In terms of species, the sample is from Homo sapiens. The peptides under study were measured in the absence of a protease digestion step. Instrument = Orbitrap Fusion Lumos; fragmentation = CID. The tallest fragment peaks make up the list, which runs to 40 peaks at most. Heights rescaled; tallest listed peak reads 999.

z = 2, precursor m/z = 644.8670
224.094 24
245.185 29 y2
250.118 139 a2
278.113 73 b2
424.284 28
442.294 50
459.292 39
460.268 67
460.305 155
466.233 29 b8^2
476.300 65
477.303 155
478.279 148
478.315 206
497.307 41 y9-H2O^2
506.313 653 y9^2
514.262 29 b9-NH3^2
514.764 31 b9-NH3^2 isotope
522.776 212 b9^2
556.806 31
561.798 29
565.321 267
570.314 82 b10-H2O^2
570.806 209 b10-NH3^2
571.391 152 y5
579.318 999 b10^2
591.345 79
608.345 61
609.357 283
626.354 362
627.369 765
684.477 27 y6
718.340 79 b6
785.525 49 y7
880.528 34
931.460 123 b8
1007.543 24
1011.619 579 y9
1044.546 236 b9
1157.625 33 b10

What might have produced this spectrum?
* NYPETLGRLLI - 0.99